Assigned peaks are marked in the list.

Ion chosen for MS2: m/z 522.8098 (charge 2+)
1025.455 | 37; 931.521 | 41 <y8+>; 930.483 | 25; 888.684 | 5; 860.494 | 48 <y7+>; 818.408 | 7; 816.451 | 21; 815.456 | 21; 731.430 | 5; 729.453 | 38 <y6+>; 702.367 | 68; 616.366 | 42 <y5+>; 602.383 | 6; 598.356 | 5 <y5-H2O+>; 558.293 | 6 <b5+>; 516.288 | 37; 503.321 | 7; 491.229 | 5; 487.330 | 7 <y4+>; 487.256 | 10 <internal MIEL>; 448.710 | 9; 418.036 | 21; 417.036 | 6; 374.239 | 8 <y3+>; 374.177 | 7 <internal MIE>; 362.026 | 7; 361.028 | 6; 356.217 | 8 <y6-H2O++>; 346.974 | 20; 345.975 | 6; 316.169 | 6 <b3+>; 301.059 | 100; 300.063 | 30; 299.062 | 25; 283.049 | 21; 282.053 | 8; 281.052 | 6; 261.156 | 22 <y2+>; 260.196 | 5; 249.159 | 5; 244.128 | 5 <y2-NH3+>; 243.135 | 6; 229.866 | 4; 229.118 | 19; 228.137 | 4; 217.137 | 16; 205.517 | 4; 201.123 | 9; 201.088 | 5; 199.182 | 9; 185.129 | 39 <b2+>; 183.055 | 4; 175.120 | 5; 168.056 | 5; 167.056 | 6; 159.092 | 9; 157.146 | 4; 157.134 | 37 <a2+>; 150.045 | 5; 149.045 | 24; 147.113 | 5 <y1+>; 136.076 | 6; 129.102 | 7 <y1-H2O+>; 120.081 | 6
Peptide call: LAMIELINK
Probability correct: 0.99
Modifications: none
Molecular formula: C47H85N11O13S
Mass error: +0.1 ppm
Matched intensity: 34%
Bonds covered: 8 of 8

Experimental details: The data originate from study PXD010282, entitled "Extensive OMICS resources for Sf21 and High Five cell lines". Species in the dataset: Spodoptera frugiperda and Trichoplusia ni. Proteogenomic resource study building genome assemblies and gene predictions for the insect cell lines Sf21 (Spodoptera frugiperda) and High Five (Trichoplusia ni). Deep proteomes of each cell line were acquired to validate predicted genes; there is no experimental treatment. Sample conditions: strain: High Five; material: cells; extract: tryptic peptides, high pH reversed-phase prefractionated; method: MaxQuant Andromeda peak list, HCD FTMS. Proteins were cut into peptides with trypsin. These are deconvoluted peaks, so an ion of higher charge, the precursor included, can appear at its 1+ m/z.